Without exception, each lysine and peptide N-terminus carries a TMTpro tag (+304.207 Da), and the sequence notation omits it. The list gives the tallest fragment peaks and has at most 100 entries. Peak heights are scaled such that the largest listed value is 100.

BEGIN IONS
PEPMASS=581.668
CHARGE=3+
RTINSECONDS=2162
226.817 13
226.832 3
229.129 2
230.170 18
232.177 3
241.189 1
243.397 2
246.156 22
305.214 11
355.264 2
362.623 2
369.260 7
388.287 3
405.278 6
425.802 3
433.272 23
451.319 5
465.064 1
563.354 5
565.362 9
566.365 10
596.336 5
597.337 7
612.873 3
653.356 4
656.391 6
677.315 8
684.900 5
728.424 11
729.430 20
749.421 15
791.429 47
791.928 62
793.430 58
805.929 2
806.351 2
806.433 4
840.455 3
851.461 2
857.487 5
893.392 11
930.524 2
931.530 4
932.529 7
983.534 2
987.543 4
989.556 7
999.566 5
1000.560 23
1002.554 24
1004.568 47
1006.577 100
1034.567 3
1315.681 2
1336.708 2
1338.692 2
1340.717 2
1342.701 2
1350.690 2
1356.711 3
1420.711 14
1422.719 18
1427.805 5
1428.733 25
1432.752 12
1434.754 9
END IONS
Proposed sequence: KISESASGEAR - high
Chemical formula: C61[13C]14H129N17[15N]4O25; Share of listed intensity explained: 12%; Protein match: N-methylhydantoinase B (hyuB, Q6MP11)
Labelled peaks:
y2-NH3	229.129
y2	246.156
intact tag	305.214
b1(2+)	369.260
b2(2+)	425.802
b6(2+)	612.873
b7(2+)	656.391
y7	677.315
b8(2+)	684.900
b9(2+)	749.421
y9	893.392

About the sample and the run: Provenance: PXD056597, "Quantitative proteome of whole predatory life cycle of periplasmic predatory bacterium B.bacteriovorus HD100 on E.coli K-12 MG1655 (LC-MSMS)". This one is from Bdellovibrio bacteriovorus HD100. Experimental condition: strain: HD100 and K-12 MG1655; material: cell pellet; genotype: wild type; medium: Ca/HEPES buffer. Digest: trypsin. Tandem mass spectra were obtained on Orbitrap Fusion Lumos.